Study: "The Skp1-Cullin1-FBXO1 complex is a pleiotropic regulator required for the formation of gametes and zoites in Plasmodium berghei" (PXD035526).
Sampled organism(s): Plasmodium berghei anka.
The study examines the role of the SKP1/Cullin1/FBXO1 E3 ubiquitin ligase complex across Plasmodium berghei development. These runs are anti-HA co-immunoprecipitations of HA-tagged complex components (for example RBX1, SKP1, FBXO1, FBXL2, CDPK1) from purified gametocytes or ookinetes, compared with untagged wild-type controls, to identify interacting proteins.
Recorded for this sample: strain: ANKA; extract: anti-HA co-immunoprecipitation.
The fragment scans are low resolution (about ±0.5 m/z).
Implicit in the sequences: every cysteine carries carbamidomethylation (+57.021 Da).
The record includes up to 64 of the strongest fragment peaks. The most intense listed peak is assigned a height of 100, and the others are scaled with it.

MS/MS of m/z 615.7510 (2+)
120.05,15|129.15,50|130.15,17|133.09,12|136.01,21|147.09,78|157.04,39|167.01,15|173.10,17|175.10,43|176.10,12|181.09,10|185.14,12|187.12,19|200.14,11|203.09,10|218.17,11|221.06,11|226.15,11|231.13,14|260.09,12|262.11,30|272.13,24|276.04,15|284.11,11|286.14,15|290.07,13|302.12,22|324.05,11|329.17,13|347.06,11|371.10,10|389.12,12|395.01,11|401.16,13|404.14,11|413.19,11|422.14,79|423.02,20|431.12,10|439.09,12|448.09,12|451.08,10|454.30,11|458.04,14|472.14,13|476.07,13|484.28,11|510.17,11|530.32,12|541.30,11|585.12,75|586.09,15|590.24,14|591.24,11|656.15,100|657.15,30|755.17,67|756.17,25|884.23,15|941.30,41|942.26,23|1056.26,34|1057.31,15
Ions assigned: 147.09 (y1), 422.14 (y3), 585.12 (y4), 656.15 (y5), 755.17 (y6), 884.23 (y7), 941.30 (y8), 1056.26 (y9), 175.10 (b2), 290.07 (b3), 347.06 (b4), 476.07 (b5), 129.15 (y1-H2O), 404.14 (y3-H2O), 157.04 (b2-H2O), 272.13 (b3-H2O), 458.04 (b5-H2O), 262.11 (y2 or a3), 136.01 (Imm-Y), 423.02 (y3 isotope), 586.09 (y4 isotope), 657.15 (y5 isotope), 756.17 (y6 isotope), 942.26 (y8 isotope), 1057.31 (y9 isotope)
Potential peptides:
#1 SSDGEVAYCDK, probability 99%
Modifications: only the fixed ones
Elemental formula: C49H75N13O22S
Order not shown by the fragments: C9-D10